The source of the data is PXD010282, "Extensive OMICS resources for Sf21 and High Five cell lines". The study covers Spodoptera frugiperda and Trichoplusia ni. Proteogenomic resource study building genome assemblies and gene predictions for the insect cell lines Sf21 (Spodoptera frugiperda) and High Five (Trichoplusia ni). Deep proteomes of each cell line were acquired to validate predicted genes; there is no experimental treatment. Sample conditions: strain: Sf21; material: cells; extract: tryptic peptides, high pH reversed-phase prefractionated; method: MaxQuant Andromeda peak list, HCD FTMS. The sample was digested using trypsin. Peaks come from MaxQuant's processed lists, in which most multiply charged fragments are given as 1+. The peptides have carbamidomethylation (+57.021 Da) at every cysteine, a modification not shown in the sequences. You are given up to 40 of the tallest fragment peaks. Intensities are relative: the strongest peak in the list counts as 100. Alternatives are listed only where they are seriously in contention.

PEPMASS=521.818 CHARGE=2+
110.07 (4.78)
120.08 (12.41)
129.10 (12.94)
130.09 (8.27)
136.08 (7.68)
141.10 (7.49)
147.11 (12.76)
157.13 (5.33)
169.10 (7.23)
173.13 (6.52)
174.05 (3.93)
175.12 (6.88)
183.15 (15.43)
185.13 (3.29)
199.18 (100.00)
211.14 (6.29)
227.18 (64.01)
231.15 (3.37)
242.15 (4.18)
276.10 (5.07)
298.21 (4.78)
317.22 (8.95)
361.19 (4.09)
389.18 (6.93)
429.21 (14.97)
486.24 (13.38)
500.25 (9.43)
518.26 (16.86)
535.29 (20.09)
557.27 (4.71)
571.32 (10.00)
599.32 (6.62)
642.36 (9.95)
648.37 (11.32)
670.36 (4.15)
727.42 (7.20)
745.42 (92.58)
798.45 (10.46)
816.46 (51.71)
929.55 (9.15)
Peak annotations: 147.11 y1, 317.22 y3, 535.29 y4, 648.37 y5, 745.42 y6, 816.46 y7, 929.55 y8, 227.18 b2, 298.21 b3, 129.10 y1-H2O, 130.09 y1-NH3, 518.26 y4-NH3, 199.18 a2, 141.10 internal AP-CO, 157.13 internal LA-CO, 169.10 internal AP, 183.15 internal PI-CO, 185.13 internal LA, 211.14 internal PI, 276.10 internal W(+31.99)G, 389.18 internal IW(+31.99)G, 429.21 internal PIW(+31.99), 486.24 internal PIW(+31.99)G, 500.25 internal APIW(+31.99), 599.32 internal PIW(+31.99)GL
Likeliest peptide: ILAPIW(+31.99)GLK (confidence 0.90)
PTMs: dioxidation on W6
Molecular formula: C51H83N11O12
Calculated monoisotopic mass: 1041.6223 Da
Share of listed intensity explained: 84%
Bond coverage: 7 of 8
Order taken from the database: G7-L8